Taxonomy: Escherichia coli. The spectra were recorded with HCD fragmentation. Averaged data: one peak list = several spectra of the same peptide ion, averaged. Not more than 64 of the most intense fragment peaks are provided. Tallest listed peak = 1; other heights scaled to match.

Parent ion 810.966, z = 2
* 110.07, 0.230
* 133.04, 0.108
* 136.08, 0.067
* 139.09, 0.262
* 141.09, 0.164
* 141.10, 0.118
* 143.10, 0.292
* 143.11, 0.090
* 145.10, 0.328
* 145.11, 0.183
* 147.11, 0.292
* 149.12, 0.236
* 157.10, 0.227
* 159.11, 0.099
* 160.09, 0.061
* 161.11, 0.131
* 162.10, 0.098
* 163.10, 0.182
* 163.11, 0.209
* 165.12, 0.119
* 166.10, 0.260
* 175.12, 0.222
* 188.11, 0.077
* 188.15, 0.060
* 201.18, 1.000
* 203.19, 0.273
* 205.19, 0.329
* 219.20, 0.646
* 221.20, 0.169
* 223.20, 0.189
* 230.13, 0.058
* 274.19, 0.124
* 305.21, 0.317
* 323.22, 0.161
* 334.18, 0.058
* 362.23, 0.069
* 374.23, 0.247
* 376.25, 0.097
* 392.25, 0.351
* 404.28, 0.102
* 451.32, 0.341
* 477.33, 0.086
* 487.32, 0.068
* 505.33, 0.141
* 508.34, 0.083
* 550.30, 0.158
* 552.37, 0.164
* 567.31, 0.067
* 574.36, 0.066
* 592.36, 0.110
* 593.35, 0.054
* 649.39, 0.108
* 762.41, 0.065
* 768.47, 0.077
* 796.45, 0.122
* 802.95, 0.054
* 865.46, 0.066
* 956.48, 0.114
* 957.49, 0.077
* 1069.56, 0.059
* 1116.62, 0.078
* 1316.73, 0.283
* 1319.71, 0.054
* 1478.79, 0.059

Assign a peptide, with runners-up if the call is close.
- (itraq8)-SLSGFC(cam)LTK(itraq8) - 99%

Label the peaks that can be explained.
  133.04 immonium C(cam)
  305.21 cleaved tag
  392.25 b(1)
  451.32 y(1)
  477.33 a(2)
  487.32 b(2)-H2O
  505.33 b(2)
  550.30 y(7)-NH3(2+)
  552.37 y(2)
  574.36 b(3)-H2O
  592.36 b(3)
  649.39 b(4)
  768.47 a(5)
  796.45 b(5)
  956.48 b(6)
  957.49 b(6)+i
  1069.56 b(7)
  1116.62 y(7)

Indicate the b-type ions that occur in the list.
b1, b2, b3, b4, b5, b6 and b7.

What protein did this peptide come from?
Adenylosuccinate synthetase (purA, P0A7D4), residues 324 to 332.

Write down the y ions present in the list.
y1, y2 and y7.